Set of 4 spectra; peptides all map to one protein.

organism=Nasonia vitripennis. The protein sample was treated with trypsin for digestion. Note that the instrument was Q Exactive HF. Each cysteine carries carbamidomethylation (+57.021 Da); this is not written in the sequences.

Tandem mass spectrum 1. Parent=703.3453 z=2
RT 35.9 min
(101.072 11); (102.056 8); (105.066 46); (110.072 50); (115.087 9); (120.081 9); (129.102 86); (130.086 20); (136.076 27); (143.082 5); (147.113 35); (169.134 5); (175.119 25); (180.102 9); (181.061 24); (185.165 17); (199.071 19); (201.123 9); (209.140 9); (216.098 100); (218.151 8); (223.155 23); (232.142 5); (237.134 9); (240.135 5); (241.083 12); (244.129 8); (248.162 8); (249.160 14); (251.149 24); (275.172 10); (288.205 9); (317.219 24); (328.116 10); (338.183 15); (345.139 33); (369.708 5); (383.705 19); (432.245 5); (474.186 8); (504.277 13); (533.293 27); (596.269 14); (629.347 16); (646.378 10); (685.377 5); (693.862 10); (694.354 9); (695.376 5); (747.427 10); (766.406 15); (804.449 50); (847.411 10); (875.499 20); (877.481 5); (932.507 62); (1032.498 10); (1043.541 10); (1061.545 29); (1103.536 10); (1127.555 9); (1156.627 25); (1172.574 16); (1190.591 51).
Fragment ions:
216.098  b2
129.102  y1-H2O
932.507  y10
1190.591  y12
804.449  y8
147.113  y1
345.139  b3
1061.545  y11
533.293  y5
317.219  y3
130.086  y1-NH3
199.071  b2-NH3
629.347  y6-NH3
1172.574  y12-H2O
101.072  imm Q
646.378  y6
328.116  b3-NH3
1043.541  y11-H2O
747.427  y7
474.186  b4
102.056  imm E
432.245  y4
Likeliest peptide: SQEEGAGTITDGIK
Assignment confidence: almost certain

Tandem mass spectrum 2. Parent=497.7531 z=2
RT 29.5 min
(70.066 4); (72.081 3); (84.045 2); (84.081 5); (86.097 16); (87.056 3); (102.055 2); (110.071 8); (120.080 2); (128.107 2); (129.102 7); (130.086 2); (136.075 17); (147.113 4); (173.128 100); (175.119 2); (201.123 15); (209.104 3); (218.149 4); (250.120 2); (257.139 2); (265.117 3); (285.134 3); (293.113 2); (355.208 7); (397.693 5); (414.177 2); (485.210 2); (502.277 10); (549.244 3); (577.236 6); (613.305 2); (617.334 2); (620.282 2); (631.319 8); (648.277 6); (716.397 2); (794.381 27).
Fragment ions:
173.128  a2
794.381  y6
136.075  imm Y
86.097  imm L/I
201.123  b2
502.277  y4
110.071  imm H
631.319  y5
129.102  y1-H2O
355.208  y3
577.236  int. YEFH
397.693  y6^2
84.081  imm K-NH3
218.149  y2
147.113  y1
285.134  int. FH
209.104  int. HA
265.117  int. YE-CO
293.113  int. YE
120.080  imm F
102.055  imm E
257.139  int. FH-CO
84.045  imm E-H2O
613.305  y5-H2O
414.177  int. EFH
485.210  int. EFHA
130.086  y1-NH3
Likeliest peptide: SIYEFHAK
Assignment confidence: almost certain

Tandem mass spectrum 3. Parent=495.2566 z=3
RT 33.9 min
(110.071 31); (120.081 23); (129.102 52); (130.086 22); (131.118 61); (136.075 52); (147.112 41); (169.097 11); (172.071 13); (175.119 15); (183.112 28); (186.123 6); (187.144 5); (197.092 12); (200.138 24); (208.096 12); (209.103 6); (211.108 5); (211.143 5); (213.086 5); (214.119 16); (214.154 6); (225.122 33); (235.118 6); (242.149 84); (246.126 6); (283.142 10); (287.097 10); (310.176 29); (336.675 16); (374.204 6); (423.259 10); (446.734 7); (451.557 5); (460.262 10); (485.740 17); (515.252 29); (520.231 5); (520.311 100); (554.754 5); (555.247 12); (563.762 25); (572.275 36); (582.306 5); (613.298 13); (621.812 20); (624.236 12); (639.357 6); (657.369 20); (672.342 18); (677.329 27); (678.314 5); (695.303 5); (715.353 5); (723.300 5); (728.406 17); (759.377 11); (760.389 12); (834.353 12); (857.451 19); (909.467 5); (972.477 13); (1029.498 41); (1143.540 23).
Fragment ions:
520.311  y4
242.149  b2
136.075  imm Y
129.102  y1-H2O
147.112  y1
1029.498  y9
572.275  y10^2
225.122  b2-NH3
110.071  imm H
515.252  y9^2
310.176  y2
677.329  y12-NH3^2
563.762  y10-NH3^2
1143.540  y10
130.086  y1-NH3
621.812  y11^2
657.369  y5
857.451  y7
728.406  y6
214.119  int. VN
613.298  y11-NH3^2
172.071  int. NG
972.477  y8
287.097  int. NGD
423.259  y3
186.123  int. VN-CO
374.204  int. PLY
209.103  int. AH
214.154  a2
235.118  int. HP
211.143  int. PL
Likeliest peptide: IQVNGDEAHPLYK
Assignment confidence: almost certain

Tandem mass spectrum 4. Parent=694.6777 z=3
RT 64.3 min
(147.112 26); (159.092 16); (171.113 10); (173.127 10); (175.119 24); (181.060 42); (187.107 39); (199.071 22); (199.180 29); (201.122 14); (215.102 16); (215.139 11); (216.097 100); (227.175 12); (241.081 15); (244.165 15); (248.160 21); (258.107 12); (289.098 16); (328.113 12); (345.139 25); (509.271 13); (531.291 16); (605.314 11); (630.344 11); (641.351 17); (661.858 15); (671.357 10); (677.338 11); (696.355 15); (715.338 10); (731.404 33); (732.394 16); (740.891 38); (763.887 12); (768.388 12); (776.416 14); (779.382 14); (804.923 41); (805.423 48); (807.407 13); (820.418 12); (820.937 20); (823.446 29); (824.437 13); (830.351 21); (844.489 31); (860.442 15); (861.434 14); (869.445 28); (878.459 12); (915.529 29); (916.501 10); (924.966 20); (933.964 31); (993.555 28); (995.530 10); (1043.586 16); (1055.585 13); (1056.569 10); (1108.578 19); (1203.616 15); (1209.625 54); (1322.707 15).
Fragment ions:
216.097  b2
1209.625  y10
805.423  y15^2+i
804.923  y15^2
740.891  y13^2
933.964  y17^2
823.446  y6
993.555  y8
869.445  y16^2
147.112  y1
345.139  b3
199.071  b2-NH3
248.160  y2
924.966  y17-H2O^2
1108.578  y9
159.092  imm W
661.858  y11^2
1322.707  y11
860.442  y16-H2O^2
776.416  y14^2
509.271  y4
258.107  int. QE
328.113  b3-NH3
677.338  y5-H2O
605.314  y10^2
215.139  int. TI
171.113  int. GI
Likeliest peptide: SQEEGAGTITDGIKWNFTK
Assignment confidence: almost certain

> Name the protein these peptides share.
Glutathione peroxidase (100114603, A0A7M7G8T9).

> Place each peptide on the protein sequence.
SIYEFHAK (49-56), IQVNGDEAHPLYK (143-155), SQEEGAGTITDGIK (159-172), SQEEGAGTITDGIKWNFTK (159-177).

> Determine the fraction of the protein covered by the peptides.
40 of 207 amino acid residues (19%).